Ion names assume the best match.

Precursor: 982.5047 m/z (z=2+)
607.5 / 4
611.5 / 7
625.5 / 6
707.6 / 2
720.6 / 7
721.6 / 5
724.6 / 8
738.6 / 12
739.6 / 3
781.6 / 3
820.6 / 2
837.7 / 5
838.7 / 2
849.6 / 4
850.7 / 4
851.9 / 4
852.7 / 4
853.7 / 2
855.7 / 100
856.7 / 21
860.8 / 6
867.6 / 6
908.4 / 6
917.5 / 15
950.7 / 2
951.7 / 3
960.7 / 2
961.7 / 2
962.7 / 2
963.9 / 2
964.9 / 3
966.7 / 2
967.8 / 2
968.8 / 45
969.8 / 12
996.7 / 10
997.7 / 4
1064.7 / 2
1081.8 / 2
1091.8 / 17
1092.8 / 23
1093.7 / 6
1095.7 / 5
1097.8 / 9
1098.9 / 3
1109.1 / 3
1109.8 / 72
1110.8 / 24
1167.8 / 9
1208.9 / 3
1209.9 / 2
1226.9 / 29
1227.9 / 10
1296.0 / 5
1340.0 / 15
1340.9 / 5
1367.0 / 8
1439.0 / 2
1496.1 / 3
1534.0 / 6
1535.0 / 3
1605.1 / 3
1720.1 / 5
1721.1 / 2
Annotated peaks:
855.7 → y8
968.8 → y9 +L
1097.8 → y10 +E
1226.9 → y11 +E
1340.0 → y12 +I
1439.0 → y13 +V
625.5 → b5
738.6 → b6 +I
867.6 → b7 +E
996.7 → b8 +E
1109.8 → b9 +L
1534.0 → b13
1605.1 → b14 +A
1720.1 → b15 +D
837.7 → y8-H2O
950.7 → y9-H2O
951.7 → y9-NH3
1208.9 → y11-H2O
607.5 → b5-H2O
720.6 → b6-H2O
849.6 → b7-H2O
850.7 → b7-NH3
1091.8 → b9-H2O
1092.8 → b9-NH3
1081.8 → a9
739.6 → b6 13C
856.7 → y8 13C
969.8 → y9 13C
997.7 → b8 13C
1093.7 → b9-NH3 13C
1098.9 → y10 13C
1110.8 → b9 13C
1227.9 → y11 13C
1340.9 → y12 13C
1535.0 → b13 13C
1721.1 → b15 13C
Proposed peptide: FYNTVIEELPNNVADLI
ID confidence: high
Chemical formula: C90H138N20O29 | Calculated monoisotopic mass: 1962.9939 Da | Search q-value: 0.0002 | Source protein: RNA helicase (SELMODRAFT_116103, D8R691) | Position in protein: 395-411 | Observed mass: 1962.995 Da

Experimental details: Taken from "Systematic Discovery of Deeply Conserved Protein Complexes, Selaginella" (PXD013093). In terms of species, the sample is from Selaginella moellendorffii. Recorded for this sample: run type: fraction series; material: green tissue; extract: native protein extract, size exclusion chromatography; fraction: SEC fraction 23. The sample was digested using trypsin. For these measurements the instrument was Orbitrap Fusion Lumos. The fragment scans are low resolution (about ±0.5 m/z).